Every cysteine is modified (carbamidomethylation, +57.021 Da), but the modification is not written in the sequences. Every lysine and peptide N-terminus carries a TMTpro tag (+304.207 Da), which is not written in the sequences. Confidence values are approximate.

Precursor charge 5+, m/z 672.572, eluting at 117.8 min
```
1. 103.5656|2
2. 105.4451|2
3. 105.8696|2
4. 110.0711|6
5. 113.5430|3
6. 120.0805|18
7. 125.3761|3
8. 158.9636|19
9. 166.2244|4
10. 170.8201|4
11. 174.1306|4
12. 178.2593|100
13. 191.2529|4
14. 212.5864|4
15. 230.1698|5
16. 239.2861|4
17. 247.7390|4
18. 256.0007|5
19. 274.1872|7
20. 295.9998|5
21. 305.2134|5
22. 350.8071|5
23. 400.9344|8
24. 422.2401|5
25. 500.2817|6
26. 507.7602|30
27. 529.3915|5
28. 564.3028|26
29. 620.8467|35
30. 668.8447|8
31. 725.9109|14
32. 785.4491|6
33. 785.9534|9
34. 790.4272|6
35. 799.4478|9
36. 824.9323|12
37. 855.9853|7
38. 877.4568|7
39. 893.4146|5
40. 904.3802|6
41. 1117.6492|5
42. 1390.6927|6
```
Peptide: DNTIEHLLPLFLAQLKDECPEVR
Match probability: 0.99
Competing matches: n/a
Mods: only the fixed ones
Molecular formula: C138[13C]14H246N34[15N]4O44S
Calculated monoisotopic mass: 3357.8252 Da
Bonds covered: 11 of 22
Protein match: Serine/threonine-protein phosphatase 2A 65 kDa regulatory subunit A alpha isoform (Ppp2r1a, Q76MZ3)
Position in protein: 359-381
Species: Mus musculus
Order not shown by the fragments: D1-E5, P9-L10, A13-L15, D17-C19, P20-E21, V22-R23
Fragment matches: 110.0711 imm. H; 120.0805 imm. F; 274.1872 y2+; 305.2134 tag ion; 500.2817 y4+; 507.7602 b6++; 564.3028 b7++; 620.8467 b8++; 668.8447 y8++; 725.9109 b10++; 799.4478 b11++; 824.9323 y11++; 855.9853 b12++; 877.4568 b5+; 904.3802 y7+

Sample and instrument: The specimen is from Mus musculus. The sample: material: heart. Digestion protease: trypsin. How were the spectra acquired? On Orbitrap Fusion Lumos, using HCD.